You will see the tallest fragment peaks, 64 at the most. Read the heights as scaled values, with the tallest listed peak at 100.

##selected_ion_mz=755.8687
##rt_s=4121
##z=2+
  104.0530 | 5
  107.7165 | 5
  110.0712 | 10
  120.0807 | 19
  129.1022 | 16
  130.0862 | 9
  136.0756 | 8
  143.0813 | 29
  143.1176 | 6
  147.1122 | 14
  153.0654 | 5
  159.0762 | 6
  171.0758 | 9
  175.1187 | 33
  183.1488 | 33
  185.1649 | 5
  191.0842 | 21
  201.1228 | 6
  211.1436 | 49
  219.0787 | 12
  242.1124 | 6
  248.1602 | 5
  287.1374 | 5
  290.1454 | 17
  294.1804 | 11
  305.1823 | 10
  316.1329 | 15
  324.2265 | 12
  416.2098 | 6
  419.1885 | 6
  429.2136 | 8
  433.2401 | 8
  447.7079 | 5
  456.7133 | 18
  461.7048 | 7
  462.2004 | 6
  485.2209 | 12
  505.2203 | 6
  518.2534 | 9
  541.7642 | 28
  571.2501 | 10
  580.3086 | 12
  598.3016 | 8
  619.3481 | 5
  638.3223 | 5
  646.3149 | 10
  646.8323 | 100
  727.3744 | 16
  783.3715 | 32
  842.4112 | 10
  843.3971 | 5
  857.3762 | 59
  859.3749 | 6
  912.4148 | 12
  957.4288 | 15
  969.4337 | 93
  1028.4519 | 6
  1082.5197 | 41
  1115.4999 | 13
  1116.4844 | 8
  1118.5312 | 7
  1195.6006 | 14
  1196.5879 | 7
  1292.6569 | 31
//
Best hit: SMPLIGEHQVEDR [0.99]
PTMs: none
Molecular formula: C63H103N19O22S
Calculated monoisotopic mass: 1509.7246 Da
Backbone bonds with an ion: 11 of 12
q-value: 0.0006
Taxon: Mus musculus
Assigned peaks: 104.0530 immonium M, 110.0712 immonium H, 175.1187 y1, 183.1488 int(PL-CO), 191.0842 a2, 211.1436 int(PL), 219.0787 b2, 290.1454 y2, 316.1329 b3, 324.2265 int(PLI), 419.1885 y3, 429.2136 b4, 447.7079 y7-H2O^2, 456.7133 y7^2, 485.2209 y8^2, 518.2534 y4, 541.7642 y9^2, 598.3016 y10^2, 638.3223 y11-NH3^2, 646.3149 y5, 646.8323 y11^2, 783.3715 y6, 912.4148 y7, 969.4337 y8, 1082.5197 y9, 1195.6006 y10, 1292.6569 y11

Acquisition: Sample source (organism): Mus musculus. The proteins were cleaved with trypsin. Acquisition details: instrument Q Exactive Plus, fragmentation HCD.